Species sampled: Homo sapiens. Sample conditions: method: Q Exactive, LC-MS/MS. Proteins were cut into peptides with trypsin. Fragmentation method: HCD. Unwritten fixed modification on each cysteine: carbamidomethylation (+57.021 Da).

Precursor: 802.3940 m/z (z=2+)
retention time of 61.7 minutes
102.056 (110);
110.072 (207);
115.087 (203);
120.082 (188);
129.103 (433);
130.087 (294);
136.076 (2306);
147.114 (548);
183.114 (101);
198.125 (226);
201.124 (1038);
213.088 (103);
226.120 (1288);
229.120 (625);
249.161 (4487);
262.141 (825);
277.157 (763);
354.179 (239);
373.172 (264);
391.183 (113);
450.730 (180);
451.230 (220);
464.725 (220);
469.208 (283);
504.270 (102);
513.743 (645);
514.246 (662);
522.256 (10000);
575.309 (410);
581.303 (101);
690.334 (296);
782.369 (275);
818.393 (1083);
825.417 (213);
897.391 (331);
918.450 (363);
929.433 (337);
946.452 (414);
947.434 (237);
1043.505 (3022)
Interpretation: (+42.01)-NKYIPQQDALEDK
Reliability: 0.90
Mods: acetylation on the N-terminus
Bonds covered: 9 of 12
From protein: FERM, ARHGEF and pleckstrin domain-containing protein 1 (FARP1, Q9Y4F1)
Location: 183-195
Species: Homo sapiens
Measured neutral mass: 1602.773 Da
Residues the ladder does not order: N1-I4
Identified fragments:
y9²⁺ 522.256
int(YI-CO) 249.161
y9 1043.505
Y immonium 136.076
int(PQ) 226.120
y7 818.393
y2 262.141
int(YI) 277.157
y9-NH3²⁺ iso1 514.246
y9-NH3²⁺ 513.743
y1 147.114
y1-H2O 129.103
y8 946.452
y5 575.309
y8-NH3 929.433
y6 690.334
y1-NH3 130.087
int(PQQD) 469.208
y3-H2O 373.172
int(PQQ) 354.179
int(PQ-CO) 198.125
y8-H2O²⁺ 464.725
y3 391.183
E immonium 102.056
y4 504.270